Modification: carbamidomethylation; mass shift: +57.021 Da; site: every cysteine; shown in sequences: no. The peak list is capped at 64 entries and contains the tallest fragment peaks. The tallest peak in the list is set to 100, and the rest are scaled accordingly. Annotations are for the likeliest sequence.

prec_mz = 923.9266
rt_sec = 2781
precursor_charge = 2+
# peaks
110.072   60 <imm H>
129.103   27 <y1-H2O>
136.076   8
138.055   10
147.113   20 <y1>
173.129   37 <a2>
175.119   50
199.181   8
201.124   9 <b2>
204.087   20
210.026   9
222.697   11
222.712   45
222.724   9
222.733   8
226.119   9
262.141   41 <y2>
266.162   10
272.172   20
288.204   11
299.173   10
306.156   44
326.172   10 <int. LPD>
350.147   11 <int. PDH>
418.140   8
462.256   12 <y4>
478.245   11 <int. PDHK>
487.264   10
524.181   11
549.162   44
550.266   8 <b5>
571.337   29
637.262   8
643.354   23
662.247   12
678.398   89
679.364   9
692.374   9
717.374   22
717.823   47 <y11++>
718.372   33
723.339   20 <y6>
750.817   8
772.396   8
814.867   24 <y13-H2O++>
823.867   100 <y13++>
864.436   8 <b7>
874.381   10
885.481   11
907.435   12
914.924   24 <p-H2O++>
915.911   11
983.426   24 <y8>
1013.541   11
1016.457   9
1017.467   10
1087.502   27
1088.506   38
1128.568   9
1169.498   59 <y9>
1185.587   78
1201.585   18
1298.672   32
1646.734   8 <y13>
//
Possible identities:
1. SLPDHKWEMCTSIDK | 99%
Error: -0.2 ppm
Intensity explained: 39%
Backbone bonds with an ion: 9 of 14
Source protein: Tissue alpha-L-fucosidase (FUCA1, P04066)
Observed mass: 1845.839 Da
Order not shown by the fragments: S1-L2, P3-D4, E8-M9, C10-T11, S12-I13

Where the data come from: Species sampled: Homo sapiens. Recorded for this sample: material: kidney tissue; method: LC-MS/MS, Q Exactive HF. The data were collected using HCD fragmentation.